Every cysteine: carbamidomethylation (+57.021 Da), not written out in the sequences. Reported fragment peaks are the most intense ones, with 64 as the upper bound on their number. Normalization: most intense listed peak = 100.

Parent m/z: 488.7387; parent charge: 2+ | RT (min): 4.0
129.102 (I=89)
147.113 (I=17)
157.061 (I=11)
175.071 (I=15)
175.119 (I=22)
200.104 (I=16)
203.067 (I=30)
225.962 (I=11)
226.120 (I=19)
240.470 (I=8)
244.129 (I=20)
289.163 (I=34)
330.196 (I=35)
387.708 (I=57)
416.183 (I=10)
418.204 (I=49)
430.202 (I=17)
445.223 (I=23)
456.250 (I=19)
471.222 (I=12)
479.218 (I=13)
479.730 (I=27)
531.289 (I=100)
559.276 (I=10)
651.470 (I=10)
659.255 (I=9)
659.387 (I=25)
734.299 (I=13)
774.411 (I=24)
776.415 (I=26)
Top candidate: SDDKLENR (prob. 99%)
PTMs: none
Chemical formula: C38H65N13O17
Mass error: +0.7 ppm
Precursor neutral mass: 975.463 Da
Cleavage: one end was not made by the enzyme
Interpreted peaks:
129.102 (I=89) n/a
147.113 (I=17) n/a
157.061 (I=11) n/a
175.071 (I=15) a2
175.119 (I=22) y1
200.104 (I=16) n/a
203.067 (I=30) b2
225.962 (I=11) n/a
226.120 (I=19) n/a
240.470 (I=8) n/a
244.129 (I=20) internal DK
289.163 (I=34) y2
330.196 (I=35) y5^2
387.708 (I=57) y6^2
416.183 (I=10) n/a
418.204 (I=49) y3
430.202 (I=17) n/a
445.223 (I=23) y7^2
456.250 (I=19) n/a
471.222 (I=12) n/a
479.218 (I=13) n/a
479.730 (I=27) p-H2O^2
531.289 (I=100) y4
559.276 (I=10) b5
651.470 (I=10) n/a
659.255 (I=9) n/a
659.387 (I=25) y5
734.299 (I=13) n/a
774.411 (I=24) y6
776.415 (I=26) n/a

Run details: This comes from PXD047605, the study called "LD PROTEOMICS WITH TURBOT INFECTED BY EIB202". Derived from Scophthalmus maximus. Recorded for this sample: material: liver lipid droplets; time: 48 hours post-injection; treatment: PBS injection (control). Proteins were proteolysed with trypsin. Instrument: Q Exactive HF; fragmentation: HCD.